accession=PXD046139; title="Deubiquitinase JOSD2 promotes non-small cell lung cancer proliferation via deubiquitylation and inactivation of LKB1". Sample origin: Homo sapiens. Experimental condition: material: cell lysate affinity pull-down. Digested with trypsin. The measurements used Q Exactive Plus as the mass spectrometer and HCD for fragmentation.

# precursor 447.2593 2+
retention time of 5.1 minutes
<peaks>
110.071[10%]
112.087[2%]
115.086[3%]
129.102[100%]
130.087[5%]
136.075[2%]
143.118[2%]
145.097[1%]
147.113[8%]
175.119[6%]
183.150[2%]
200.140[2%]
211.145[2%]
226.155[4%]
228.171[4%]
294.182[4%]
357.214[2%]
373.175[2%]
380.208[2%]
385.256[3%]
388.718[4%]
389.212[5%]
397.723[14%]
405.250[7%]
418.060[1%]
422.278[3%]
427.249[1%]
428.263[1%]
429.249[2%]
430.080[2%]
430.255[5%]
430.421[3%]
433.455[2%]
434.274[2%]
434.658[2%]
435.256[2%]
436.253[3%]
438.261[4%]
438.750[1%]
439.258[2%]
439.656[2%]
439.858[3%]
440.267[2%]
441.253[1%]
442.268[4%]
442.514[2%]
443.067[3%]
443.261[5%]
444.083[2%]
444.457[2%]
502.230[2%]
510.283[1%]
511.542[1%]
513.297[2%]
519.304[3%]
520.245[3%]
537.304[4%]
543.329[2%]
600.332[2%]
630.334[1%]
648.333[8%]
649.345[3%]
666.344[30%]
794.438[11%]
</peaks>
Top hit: VKEDKFK
ID confidence: 0.99
Runners-up: none in contention
PTMs: none
Molecular formula: C41H68N10O12
Calculated monoisotopic mass: 892.5018 Da
Mass error: +2.5 ppm
Matched intensity: 67%
Bonds covered: 6 of 6
Observed mass: 892.504 Da
Order not fixed by the main ion series: none
Ions assigned: 129.102 y1-H2O+ | 130.087 y1-NH3+ | 147.113 y1+ | 211.145 b2-NH3+ | 228.171 b2+ | 294.182 y2+ | 357.214 b3+ | 373.175 int(KED) | 388.718 y6-H2O++ | 389.212 y6-NH3++ | 397.723 y6++ | 405.250 y3-NH3+ | 422.278 y3+ | 438.261 precursor-H2O++ | 438.750 precursor-NH3++ | 537.304 y4+ | 600.332 b5+ | 648.333 y5-H2O+ | 666.344 y5+ | 794.438 y6+